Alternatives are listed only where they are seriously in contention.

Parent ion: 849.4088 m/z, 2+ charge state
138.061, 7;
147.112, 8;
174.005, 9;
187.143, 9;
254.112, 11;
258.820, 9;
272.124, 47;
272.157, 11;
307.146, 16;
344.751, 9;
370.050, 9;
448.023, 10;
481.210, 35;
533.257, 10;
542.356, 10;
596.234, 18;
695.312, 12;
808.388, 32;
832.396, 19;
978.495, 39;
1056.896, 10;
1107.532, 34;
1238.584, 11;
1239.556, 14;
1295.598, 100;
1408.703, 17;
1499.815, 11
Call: TSTLGMEGLIVN[+0.9840]SSC[+57.0215]K (99%)
Modified residues: deamidation on N12 and carbamidomethylation on C15
Molecular formula: C69H120N18O27S2
Cleavages seen: 11 of 15
Measured neutral mass: 1696.803 Da
Residues whose order the peaks leave open: T1-T3, G8-L9
Ions assigned:
ion	m/z
y12	1295.598
b3-H2O	272.124
y9	978.495
y4	481.210
y10	1107.532
y7	808.388
y5	596.234
y13	1408.703
y2	307.146
y6	695.312
y11	1238.584
y1	147.112

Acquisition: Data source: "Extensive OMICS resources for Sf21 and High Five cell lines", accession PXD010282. The study covers Spodoptera frugiperda and Trichoplusia ni. Recorded for this sample: strain: High Five; material: cells; extract: tryptic peptides, high pH reversed-phase prefractionated; method: MaxQuant Andromeda peak list, HCD FTMS. enzyme=trypsin. Fragments with a clear isotope pattern were recalculated as singly charged ions.